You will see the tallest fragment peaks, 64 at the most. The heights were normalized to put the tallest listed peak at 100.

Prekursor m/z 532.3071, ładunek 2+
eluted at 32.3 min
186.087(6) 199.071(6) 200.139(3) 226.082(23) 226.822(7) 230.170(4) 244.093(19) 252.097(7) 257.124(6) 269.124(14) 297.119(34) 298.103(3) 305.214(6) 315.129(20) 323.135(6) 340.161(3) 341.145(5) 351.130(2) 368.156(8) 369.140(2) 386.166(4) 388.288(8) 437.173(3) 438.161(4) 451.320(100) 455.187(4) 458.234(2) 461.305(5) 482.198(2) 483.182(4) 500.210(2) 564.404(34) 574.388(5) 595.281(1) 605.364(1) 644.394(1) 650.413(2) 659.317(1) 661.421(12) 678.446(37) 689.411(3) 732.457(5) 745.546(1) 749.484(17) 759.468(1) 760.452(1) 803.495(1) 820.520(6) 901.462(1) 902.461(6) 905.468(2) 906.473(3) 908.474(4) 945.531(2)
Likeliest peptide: ENAANIK(tmtpro)
Confidence: high
Next best: none close
Elemental formula: C39[13C]7H79N11[15N]2O15; Calculated mass: 1062.5994 Da; Explained intensity: 75%; Cleavages seen: 5 of 6; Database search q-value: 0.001; Measured neutral mass: 1062.600 Da
Labelled peaks: 451.320 -> y1, 564.404 -> y2, 678.446 -> y3, 749.484 -> y4, 820.520 -> y5, 244.093 -> b2, 315.129 -> b3, 386.166 -> b4, 500.210 -> b5, 661.421 -> y3-17, 732.457 -> y4-17, 803.495 -> y5-17, 226.082 -> b2-18, 297.119 -> b3-18, 298.103 -> b3-17, 368.156 -> b4-18, 369.140 -> b4-17, 482.198 -> b5-18, 483.182 -> b5-17, 595.281 -> b6-18, 186.087 -> int. NA, 257.124 -> int. NAA, 305.214 -> whole tag

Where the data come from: Protease for the digest: trypsin. MS used: Orbitrap Fusion Lumos.